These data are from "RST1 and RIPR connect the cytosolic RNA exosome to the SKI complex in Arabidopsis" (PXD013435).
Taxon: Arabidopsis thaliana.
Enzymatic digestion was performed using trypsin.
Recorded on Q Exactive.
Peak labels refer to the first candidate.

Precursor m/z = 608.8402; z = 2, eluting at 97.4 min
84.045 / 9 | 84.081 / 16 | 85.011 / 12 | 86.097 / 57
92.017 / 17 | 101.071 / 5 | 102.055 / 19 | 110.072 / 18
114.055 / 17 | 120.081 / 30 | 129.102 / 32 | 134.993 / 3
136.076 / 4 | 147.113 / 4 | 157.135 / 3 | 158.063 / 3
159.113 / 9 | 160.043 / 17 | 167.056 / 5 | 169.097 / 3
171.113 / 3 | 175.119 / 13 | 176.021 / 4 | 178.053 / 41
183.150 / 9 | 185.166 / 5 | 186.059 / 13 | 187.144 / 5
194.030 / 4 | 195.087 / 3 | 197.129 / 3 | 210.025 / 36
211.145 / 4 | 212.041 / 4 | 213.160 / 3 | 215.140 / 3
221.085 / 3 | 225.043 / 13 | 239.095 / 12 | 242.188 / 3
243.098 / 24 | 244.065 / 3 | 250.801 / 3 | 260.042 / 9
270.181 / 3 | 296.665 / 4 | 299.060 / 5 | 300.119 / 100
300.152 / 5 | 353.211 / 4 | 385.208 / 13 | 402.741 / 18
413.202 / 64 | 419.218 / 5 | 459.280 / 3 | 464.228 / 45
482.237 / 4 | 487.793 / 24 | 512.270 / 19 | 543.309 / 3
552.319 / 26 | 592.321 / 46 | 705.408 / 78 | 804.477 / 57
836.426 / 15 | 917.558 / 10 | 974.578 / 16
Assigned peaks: 175.119 y1 +R; 464.228 y4 +GTM; 592.321 y5 +K; 296.665 y5(2+); 705.408 y6 +L; 353.211 y6(2+); 804.477 y7 +V; 402.741 y7(2+); 917.558 y8 +L; 459.280 y8(2+); 974.578 y9 +G; 487.793 y9(2+); 552.319 y10(2+) +E; 114.055 b1 +[Acetyl]-A; 243.098 b2 +E; 300.119 b3 +G; 413.202 b4 +L; 512.270 b5 +V; 543.309 y10-H2O(2+); 385.208 a4; 171.113 GL internal; 185.166 LV-CO internal; 213.160 LV internal; 242.188 LK internal; 270.181 GLV internal; 84.045 immonium E-H2O; 84.081 immonium K-NH3; 86.097 immonium L/I; 102.055 immonium E
Top hit: [Acetyl]-AEGLVLKGTMR
ID confidence: 99%
Modified residues: acetylation on the N-terminus
Calculated monoisotopic mass: 1215.6645 Da
Share of listed intensity explained: 66%
Backbone bonds with an ion: 8 of 10
Taxon: Arabidopsis thaliana
Observed mass: 1215.666 Da
Residues whose order the peaks leave open: G8-M10